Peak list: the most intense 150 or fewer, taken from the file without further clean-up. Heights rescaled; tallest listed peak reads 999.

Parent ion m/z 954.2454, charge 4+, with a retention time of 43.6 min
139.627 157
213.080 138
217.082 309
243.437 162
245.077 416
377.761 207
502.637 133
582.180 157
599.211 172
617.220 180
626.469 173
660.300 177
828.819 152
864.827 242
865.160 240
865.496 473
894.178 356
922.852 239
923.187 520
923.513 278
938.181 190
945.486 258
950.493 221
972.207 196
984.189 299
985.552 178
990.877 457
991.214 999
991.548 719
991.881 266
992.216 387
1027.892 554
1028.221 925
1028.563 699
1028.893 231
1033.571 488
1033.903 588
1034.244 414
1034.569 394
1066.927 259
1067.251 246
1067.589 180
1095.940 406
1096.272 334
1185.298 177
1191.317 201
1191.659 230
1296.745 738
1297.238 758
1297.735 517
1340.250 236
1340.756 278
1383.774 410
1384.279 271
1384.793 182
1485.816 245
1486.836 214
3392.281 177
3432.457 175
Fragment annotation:
a2	217.082
b2	245.077
b6-H2O	599.211
b6	617.220
y23+++	864.827
y23+++ iso1	865.160
y23+++ iso2	865.496
y25+++	922.852
y25+++ iso1	923.187
y27+++	990.877
y27+++ iso1	991.214
y27+++ iso2	991.548
y27+++ iso3	991.881
y28+++	1033.571
y28+++ iso1	1033.903
y28+++ iso2	1034.244
y28+++ iso3	1034.569
y23++	1296.745
y23++ iso1	1297.238
y23++ iso2	1297.735
y24++	1340.250
y24++ iso1	1340.756
y25++	1383.774
y25++ iso1	1384.279
y27++	1485.816
Matches:
1. DENGNSVQGFSSPLSGSSQHKKPRRKKSSKNETVI	0.60

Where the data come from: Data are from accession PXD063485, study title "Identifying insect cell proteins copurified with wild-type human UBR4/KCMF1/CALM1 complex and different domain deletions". Sample origin: Trichoplusia ni. Sample conditions: strain: High Five cells; material: purified recombinant human UBR4/KCMF1/CALM1 complex with copurified insect proteins; extract: HisTrap affinity and size-exclusion purification. Enzymatic digestion was performed using Asp-N. Instrument: Orbitrap Exploris 480 (fragmentation by HCD).